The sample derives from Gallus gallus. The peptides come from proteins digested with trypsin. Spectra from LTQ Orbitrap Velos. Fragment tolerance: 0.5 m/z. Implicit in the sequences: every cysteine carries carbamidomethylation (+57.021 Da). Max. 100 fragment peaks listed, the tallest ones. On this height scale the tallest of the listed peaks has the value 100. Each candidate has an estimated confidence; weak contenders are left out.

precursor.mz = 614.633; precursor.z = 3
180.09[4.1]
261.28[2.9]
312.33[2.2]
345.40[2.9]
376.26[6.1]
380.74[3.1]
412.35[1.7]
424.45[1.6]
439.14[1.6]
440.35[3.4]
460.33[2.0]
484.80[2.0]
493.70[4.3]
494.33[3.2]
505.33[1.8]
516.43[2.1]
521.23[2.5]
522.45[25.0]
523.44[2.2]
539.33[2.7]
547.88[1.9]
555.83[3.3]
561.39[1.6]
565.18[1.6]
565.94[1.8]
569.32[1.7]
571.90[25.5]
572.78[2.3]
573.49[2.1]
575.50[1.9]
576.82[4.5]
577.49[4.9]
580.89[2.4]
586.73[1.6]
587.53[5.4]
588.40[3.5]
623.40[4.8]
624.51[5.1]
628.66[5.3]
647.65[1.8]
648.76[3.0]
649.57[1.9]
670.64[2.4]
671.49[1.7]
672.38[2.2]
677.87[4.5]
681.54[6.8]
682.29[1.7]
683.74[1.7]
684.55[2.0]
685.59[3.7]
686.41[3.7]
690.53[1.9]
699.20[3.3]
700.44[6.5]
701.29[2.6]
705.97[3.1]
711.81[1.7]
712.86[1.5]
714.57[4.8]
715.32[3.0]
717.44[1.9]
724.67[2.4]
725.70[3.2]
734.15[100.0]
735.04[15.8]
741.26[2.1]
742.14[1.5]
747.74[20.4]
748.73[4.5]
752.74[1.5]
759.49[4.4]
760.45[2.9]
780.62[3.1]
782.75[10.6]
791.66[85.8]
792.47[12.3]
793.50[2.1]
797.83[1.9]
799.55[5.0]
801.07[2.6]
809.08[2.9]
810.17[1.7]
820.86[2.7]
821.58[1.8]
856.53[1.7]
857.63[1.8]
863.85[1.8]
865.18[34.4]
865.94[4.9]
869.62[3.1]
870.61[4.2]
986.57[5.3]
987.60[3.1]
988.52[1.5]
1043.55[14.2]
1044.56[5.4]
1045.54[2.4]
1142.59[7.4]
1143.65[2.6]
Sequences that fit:
* IM(ox)DPNIVGPEHYDVAR: 99%
Molecular formula: C80H124N22O26S
Intensity explained: 59%
Backbone bonds with an ion: 10 of 15
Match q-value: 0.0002
Measured neutral mass: 1840.877 Da
Identified fragments: [(345.40, "y3"), (460.33, "y4"), (623.40, "y5"), (986.57, "y8"), (1043.55, "y9"), (522.45, "y9^2"), (1142.59, "y10"), (571.90, "y10^2"), (685.59, "y12^2"), (734.15, "y13^2"), (791.66, "y14^2"), (865.18, "y15^2"), (261.28, "b2"), (376.26, "b3"), (700.44, "b6"), (799.55, "b7"), (856.53, "b8"), (782.75, "y14-H2O^2"), (701.29, "b6 isotope"), (987.60, "y8 isotope"), (1044.56, "y9 isotope"), (1143.65, "y10 isotope")]